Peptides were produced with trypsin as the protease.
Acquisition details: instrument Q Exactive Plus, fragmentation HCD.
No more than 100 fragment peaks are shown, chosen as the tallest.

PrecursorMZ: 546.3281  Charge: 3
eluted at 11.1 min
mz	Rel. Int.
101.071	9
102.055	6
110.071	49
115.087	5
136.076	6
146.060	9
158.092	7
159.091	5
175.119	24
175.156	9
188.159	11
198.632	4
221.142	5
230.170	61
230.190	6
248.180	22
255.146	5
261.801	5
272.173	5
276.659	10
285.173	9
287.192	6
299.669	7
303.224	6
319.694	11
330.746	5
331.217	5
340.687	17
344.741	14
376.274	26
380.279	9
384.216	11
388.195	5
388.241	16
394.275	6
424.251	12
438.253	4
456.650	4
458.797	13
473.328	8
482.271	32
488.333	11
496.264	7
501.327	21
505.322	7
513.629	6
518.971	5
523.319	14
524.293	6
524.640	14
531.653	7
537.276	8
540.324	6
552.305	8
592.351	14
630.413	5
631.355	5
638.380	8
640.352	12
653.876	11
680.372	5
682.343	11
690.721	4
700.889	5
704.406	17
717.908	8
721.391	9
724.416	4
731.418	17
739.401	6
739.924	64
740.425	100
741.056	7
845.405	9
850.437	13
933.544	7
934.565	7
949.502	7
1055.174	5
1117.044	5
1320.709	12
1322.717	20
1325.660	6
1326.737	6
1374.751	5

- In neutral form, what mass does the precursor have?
  Mass (neutral) 1635.962 Da, computed as (m/z − 1.00728) × 3.

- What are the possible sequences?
  (tmt)-TK(tmt)VEESEK(tmt)
Conf.: firm

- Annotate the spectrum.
  230.170: intact tag, 376.274: y1, 523.319: b5++, 344.741: b2++, 592.351: y3, 458.797: b4++, 850.437: y5, 653.876: y7++, 721.391: y4, 505.322: y2, 949.502: y6, 540.324: prec-H2O+++, 102.055: immonium E, 303.224: a1, 394.275: b3++, 631.355: b7++, 331.217: b1

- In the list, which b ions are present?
  b1, b2, b3, b4, b5 and b7.

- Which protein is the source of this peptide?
  Diaphanous related formin 2 (DIAPH2, A0A8V0Z4F8), residues 494 to 501; number of other genes with the same peptide: 1.

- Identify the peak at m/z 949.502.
  m/z 949.502 is identified as y6, representing the last 6 residues (VEESEK), charge 1+.